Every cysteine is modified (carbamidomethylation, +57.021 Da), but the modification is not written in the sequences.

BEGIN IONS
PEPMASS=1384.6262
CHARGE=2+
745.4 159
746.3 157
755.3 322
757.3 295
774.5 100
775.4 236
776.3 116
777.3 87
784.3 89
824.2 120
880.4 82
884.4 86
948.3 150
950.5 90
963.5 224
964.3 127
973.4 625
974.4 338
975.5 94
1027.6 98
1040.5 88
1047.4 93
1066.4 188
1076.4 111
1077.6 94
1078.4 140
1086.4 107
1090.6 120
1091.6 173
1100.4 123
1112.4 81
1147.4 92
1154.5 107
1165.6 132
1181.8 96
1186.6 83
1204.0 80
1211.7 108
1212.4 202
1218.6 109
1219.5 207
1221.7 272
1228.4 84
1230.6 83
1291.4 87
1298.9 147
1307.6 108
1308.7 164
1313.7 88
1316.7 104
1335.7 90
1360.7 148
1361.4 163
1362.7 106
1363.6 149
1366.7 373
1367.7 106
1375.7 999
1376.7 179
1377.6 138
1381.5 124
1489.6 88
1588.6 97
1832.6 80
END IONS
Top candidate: ESEDK(+8.01)PEIEDVGSDEEEEK(+8.01)K(+8.01)DGDK(+8.01) [firm]
Explained intensity: 23%; Observed mass: 2767.238 Da
Annotated peaks:
1375.7,prec-H2O++
973.4,y17++
745.4,y13++
1154.5,y20++
1588.6,y14
1047.4,b9-H2O
1489.6,y13
1230.6,y10
1832.6,y16

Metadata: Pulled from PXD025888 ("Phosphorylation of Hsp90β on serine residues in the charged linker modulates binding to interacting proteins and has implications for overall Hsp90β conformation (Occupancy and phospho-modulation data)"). The sample comes from Homo sapiens. Tandem mass spectra were obtained on Orbitrap Fusion. Fragment m/z values are accurate only to about 0.5.